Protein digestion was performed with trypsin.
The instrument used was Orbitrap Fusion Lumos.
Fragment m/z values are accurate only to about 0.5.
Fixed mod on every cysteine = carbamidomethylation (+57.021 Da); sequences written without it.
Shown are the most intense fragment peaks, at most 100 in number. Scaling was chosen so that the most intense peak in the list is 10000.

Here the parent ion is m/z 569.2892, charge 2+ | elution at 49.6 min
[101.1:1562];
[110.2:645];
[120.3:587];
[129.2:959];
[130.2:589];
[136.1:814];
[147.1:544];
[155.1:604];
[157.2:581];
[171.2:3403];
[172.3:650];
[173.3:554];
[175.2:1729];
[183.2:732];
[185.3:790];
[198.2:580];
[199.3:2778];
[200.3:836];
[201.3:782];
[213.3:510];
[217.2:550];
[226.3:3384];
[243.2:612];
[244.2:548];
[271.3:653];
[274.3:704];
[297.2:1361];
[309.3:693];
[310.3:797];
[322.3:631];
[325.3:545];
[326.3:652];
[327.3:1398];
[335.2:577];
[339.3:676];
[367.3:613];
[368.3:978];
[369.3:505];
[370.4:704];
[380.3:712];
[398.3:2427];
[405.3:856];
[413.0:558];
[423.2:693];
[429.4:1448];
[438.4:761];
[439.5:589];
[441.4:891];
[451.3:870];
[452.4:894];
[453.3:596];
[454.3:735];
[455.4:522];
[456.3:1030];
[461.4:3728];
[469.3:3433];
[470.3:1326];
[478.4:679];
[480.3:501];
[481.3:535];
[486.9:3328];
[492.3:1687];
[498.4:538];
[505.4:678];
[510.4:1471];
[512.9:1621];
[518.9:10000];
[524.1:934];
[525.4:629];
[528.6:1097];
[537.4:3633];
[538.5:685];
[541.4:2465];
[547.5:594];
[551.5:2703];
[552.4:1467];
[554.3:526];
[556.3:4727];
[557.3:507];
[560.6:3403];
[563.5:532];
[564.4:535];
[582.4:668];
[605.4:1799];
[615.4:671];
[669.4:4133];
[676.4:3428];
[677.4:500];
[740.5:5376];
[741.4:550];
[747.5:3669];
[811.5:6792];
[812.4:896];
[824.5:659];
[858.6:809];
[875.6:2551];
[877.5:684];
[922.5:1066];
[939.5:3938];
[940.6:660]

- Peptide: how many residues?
  10 residues in total.

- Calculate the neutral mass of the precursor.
  Evaluating 2 × (m/z − 1.00728) gives 1136.564 Da.

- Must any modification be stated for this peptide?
  Yes, specifically oxidation on M9.

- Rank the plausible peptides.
  TPQAALSFM(+15.99)R (prob. 99%)

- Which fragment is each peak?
  m/z 120.3: F immonium
m/z 157.2: y1-H2O+
m/z 171.2: a2+
m/z 175.2: y1+
m/z 199.3: b2+
m/z 309.3: b3-H2O+
m/z 310.3: b3-NH3+
m/z 322.3: y2+
m/z 327.3: b3+
m/z 370.4: a4+
m/z 380.3: b4-H2O+
m/z 398.3: b4+
m/z 441.4: a5+
m/z 451.3: b5-H2O+ or y3-H2O+
m/z 469.3: y3+ or b5+
m/z 518.9: y9++
m/z 556.3: y4+
m/z 557.3: y4+ isotope
m/z 560.6: precursor-H2O++
m/z 564.4: b6-H2O+
m/z 582.4: b6+
m/z 669.4: y5+
m/z 740.5: y6+
m/z 741.4: y6+ isotope
m/z 811.5: y7+
m/z 812.4: y7+ isotope
m/z 922.5: y8-NH3+
m/z 939.5: y8+
m/z 940.6: y8+ isotope

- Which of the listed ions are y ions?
  y1, y2, y4, y5, y6, y7, y8 and y9.

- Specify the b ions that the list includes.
  b2, b3, b4 and b6.

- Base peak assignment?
  The ion y9++ gives the peak at m/z 518.9; it corresponds to the last 9 residues (PQAALSFMR), charge 2+.